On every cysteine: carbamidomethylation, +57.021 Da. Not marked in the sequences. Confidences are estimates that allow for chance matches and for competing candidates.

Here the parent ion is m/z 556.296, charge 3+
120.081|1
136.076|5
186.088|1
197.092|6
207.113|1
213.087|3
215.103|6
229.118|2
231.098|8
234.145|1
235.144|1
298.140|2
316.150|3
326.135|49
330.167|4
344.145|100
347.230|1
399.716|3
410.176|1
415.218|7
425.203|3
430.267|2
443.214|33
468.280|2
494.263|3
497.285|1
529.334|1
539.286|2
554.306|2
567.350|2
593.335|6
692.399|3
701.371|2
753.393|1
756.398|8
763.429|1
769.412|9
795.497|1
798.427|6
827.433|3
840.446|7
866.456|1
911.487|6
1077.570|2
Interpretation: KPEIVSDAAYVM[Oxidation]LSK 0.99
Modifications: oxidation on M12
Chemical formula: C74H123N17O24S
Theoretical neutral mass: 1665.8648 Da
Share of listed intensity explained: 19%
Bond coverage: 9 of 14
Protein: Hydroxysteroid dehydrogenase-like protein 2 (LOC113494723, A0A7E5VKX6)
Protein's organism: Trichoplusia ni
Residues whose order the peaks leave open: K1-I4, S6-D7, S14-K15
Labelled peaks: imm. Y 136.076 | y2 234.145 | y3 347.230 | y4-64 430.267 | b4 468.280 | y4 494.263 | y5-64 529.334 | b5 567.350 | y5 593.335 | y6-64 692.399 | y6 756.398 | b7 769.412 | y7 827.433 | b8 840.446 | b9 911.487

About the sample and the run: Organisms in this study: Spodoptera frugiperda and Trichoplusia ni. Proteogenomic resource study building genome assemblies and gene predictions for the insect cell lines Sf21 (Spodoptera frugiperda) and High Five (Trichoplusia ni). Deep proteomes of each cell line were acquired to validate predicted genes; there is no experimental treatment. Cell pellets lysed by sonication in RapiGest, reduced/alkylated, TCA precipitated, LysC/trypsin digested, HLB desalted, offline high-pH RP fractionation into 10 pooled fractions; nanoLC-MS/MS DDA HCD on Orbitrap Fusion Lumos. Sample conditions: strain: High Five; material: cells; extract: tryptic peptides, high pH reversed-phase prefractionated; method: MaxQuant Andromeda peak list, HCD FTMS. Proteolysis: trypsin. Fragment peaks have been charge-reduced to 1+ wherever their charge could be determined.